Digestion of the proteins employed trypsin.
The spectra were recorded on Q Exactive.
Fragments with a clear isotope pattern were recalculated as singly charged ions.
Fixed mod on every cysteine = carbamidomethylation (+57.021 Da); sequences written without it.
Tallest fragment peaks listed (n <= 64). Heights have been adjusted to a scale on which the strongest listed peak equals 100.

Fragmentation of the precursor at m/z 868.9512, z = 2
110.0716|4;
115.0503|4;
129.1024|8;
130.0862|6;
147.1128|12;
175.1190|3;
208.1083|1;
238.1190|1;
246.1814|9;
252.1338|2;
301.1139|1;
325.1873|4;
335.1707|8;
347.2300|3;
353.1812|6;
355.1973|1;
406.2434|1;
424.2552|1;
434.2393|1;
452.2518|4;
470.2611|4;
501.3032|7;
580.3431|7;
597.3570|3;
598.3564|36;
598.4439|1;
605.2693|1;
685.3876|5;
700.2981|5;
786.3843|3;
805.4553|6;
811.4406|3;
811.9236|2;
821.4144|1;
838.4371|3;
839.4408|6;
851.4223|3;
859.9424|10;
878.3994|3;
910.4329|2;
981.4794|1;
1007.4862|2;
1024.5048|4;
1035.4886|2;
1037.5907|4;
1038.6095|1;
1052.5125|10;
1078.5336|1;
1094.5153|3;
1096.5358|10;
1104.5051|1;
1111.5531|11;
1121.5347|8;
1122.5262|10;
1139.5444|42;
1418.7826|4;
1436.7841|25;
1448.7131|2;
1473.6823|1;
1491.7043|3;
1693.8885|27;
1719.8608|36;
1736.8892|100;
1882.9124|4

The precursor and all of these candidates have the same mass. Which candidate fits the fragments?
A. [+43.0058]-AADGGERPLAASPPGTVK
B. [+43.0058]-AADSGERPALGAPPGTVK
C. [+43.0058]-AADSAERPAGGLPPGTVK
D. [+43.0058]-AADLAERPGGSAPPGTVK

Which one? A, [+43.0058]-AADGGERPLAASPPGTVK. Matched b and y ion counts: 17 for A, 11 for B, 11 for C and 12 for D.

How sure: 0.90
Ions assigned:
b1 115.05
y1-H2O 129.10
y1-NH3 130.09
y1 147.11
y2 246.18
PPG internal 252.13
b3 301.11
y3 347.23
ASPP internal 353.18
PGTV internal 355.20
PPGTV internal 452.25
y5 501.30
y6-H2O 580.34
y12^2 597.36
y6 598.36
y7 685.39
b7 700.30
y17^2 811.92
prec-H2O^2 859.94
b9 910.43
b10 981.48
b11-NH3 1035.49
y11 1037.59
b11 1052.51
a12 1111.55
b12-H2O 1121.53
b12-NH3 1122.53
b12 1139.54
y15-H2O 1418.78
y15 1436.78
prec 1736.89